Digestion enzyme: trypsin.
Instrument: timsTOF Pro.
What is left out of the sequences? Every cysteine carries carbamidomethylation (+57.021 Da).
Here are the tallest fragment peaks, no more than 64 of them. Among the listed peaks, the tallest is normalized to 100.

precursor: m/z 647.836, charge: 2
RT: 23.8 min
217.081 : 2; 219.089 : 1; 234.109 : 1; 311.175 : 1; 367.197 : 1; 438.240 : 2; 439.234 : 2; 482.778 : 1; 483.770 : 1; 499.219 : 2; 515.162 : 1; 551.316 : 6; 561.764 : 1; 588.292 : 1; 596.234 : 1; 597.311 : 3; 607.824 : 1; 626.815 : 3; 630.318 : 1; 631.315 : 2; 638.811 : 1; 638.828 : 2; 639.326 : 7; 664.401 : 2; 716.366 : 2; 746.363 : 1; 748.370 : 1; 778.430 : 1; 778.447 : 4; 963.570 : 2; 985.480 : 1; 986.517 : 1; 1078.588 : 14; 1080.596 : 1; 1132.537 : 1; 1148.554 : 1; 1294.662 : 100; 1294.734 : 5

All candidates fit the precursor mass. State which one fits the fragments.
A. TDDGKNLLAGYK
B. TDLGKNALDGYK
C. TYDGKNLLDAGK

A - TDDGKNLLAGYK. Ion matches (b and y): 11 for A, 6 for B and 2 for C.

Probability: 0.99
Fragment annotation:
217.081,b2
367.197,y3
438.240,y4
499.219,b5-18
551.316,y5
597.311,y11^2+
638.828,parent-18^2+
639.326,parent-17^2+
664.401,y6
778.447,y7
963.570,y9
985.480,b10
1078.588,y10
1148.554,b11
1294.662,parent